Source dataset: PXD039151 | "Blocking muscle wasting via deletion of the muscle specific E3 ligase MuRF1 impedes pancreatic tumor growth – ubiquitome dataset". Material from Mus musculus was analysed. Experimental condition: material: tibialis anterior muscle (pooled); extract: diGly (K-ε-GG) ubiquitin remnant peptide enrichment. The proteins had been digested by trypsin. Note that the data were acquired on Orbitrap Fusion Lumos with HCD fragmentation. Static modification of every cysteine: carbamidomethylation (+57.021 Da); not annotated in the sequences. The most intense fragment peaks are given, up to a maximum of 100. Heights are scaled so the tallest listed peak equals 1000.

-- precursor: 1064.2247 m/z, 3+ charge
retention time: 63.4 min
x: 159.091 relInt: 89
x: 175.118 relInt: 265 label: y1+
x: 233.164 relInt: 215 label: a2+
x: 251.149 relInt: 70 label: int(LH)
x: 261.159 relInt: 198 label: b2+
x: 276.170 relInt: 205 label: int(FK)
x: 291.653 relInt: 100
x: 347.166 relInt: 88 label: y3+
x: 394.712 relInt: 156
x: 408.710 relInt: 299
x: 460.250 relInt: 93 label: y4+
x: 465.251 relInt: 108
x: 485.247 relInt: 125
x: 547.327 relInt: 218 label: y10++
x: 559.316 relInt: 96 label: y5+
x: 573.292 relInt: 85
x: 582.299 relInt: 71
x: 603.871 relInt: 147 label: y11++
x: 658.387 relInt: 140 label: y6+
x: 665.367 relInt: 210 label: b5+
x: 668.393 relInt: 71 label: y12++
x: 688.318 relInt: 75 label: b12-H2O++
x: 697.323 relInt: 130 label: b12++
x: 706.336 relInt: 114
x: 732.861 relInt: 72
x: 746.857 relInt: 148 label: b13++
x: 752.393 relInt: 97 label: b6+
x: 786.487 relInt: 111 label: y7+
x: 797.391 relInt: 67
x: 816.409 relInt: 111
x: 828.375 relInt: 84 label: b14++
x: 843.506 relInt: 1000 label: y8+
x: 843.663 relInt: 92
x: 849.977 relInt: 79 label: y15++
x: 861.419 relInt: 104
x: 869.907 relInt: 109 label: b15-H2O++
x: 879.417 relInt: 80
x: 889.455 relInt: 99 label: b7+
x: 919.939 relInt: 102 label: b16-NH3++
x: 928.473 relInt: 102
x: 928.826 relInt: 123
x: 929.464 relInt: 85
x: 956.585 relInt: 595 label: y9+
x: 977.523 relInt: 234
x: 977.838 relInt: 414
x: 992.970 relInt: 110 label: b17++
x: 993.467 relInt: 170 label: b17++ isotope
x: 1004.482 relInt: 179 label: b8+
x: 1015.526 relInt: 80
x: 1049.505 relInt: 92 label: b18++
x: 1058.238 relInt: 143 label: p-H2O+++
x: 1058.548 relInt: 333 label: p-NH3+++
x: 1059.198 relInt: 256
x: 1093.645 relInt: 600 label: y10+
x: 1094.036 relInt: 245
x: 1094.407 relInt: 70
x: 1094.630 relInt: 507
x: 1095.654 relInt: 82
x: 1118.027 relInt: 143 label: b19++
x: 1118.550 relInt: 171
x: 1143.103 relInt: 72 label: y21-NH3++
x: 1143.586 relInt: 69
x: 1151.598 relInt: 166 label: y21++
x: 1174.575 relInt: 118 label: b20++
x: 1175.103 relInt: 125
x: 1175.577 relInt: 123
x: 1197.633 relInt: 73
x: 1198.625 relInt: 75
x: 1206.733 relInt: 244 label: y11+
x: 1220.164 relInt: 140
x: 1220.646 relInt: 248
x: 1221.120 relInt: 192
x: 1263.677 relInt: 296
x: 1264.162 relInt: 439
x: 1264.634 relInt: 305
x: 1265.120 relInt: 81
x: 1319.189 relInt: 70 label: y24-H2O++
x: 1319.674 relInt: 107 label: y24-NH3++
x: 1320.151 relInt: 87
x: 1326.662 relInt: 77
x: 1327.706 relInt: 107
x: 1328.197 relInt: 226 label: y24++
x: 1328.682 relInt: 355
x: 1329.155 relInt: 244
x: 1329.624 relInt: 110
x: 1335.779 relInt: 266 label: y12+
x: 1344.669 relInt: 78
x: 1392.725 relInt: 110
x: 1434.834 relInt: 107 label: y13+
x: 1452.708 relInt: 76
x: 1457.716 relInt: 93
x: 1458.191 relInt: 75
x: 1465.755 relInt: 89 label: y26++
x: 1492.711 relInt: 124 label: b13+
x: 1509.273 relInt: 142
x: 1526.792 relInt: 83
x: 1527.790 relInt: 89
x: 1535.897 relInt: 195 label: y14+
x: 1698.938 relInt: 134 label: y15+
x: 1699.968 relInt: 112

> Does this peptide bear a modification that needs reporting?
No.

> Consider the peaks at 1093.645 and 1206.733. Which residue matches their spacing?
Here the gap is 113.088, a match for leucine or isoleucine (L/I) with its residue mass of 113.084.

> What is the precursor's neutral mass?
3189.652 Da, where the mass equals 3 times (m/z − 1.00728).

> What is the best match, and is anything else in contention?
- FIFKESHDSTSNVYTVELHIGKVVLGDR [99%]

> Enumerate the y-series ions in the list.
y1, y3, y4, y5, y6, y7, y8, y9, y10, y11, y12, y13, y14, y15, y21, y24 and y26.

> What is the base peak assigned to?
m/z 843.506 is labelled y8+, which refers to the last 8 residues (GKVVLGDR), charge 1+.